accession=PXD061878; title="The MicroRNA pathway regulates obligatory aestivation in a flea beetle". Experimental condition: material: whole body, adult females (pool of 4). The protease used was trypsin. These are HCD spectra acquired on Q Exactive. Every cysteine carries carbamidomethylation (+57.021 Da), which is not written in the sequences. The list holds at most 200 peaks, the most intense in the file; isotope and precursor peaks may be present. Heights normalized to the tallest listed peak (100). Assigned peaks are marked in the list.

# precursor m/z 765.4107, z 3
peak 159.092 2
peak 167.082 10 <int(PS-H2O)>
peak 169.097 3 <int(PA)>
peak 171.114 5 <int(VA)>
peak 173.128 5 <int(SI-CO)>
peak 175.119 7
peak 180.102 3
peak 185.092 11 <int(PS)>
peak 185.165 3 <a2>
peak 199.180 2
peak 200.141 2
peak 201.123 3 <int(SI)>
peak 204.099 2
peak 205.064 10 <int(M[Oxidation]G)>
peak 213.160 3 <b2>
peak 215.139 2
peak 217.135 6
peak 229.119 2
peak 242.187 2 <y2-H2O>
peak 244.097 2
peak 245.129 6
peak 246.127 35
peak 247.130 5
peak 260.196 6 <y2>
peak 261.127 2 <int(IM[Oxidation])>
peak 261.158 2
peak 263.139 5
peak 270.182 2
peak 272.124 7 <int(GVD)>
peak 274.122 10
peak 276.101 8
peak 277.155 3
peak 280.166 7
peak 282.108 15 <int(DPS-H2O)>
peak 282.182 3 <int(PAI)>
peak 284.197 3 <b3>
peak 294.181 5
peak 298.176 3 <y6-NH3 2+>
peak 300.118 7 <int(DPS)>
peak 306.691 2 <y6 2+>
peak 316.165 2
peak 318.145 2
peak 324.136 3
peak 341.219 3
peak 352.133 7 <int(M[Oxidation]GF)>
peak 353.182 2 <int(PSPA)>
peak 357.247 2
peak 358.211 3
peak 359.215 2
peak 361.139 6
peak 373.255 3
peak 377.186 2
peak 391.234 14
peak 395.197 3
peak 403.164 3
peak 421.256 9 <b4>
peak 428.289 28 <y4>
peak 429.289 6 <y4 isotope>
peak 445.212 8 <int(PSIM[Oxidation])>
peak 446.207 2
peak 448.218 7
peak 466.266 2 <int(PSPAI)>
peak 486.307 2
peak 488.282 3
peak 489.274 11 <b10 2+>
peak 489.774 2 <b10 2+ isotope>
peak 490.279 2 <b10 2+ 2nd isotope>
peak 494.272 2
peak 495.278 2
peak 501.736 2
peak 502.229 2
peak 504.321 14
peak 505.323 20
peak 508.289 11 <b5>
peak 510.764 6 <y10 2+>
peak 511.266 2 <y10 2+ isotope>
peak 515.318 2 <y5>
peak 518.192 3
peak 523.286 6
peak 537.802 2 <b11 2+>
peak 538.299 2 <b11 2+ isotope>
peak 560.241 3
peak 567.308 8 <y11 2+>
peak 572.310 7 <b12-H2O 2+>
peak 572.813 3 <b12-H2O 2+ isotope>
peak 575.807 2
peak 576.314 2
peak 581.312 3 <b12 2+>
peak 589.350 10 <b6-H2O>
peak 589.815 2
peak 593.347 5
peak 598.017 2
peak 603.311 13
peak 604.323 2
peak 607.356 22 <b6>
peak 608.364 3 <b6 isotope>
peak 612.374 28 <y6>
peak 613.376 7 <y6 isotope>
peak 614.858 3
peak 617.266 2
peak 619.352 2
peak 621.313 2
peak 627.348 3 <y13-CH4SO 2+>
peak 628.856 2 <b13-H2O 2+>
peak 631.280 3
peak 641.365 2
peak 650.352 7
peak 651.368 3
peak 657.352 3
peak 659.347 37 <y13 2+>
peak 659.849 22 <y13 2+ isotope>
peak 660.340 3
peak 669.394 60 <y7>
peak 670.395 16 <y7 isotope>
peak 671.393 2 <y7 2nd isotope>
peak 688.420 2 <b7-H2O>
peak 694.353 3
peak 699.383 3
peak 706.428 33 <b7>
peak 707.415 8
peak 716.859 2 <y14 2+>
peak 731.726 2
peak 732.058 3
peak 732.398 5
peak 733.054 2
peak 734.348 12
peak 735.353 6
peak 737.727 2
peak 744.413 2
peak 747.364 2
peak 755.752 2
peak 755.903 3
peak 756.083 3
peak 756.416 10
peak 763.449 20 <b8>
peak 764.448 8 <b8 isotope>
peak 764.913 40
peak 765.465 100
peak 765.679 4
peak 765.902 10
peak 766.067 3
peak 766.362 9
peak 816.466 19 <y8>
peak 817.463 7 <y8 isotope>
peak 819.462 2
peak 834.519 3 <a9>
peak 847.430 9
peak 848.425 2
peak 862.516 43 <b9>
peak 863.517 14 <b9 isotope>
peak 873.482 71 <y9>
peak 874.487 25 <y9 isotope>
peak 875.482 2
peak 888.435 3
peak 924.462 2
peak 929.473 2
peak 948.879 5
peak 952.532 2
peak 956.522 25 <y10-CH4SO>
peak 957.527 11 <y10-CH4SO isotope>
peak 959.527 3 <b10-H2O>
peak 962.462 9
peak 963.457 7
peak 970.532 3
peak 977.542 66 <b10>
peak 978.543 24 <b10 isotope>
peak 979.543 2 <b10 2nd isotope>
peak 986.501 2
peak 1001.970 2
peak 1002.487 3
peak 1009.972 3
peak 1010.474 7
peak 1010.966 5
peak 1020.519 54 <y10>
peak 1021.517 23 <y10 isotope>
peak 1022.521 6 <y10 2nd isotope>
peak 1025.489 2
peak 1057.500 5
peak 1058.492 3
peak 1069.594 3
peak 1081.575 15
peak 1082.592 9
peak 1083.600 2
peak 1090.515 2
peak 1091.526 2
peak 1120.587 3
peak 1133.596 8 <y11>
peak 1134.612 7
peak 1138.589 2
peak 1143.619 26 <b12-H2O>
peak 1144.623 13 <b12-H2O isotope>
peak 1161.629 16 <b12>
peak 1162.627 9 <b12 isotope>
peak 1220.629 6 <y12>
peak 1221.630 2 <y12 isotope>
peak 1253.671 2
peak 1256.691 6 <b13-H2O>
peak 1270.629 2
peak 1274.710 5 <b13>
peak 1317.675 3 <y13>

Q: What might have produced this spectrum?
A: IVAHSVVGVDPSIM[Oxidation]GFGPSPAIK
Confidence: confident, 99%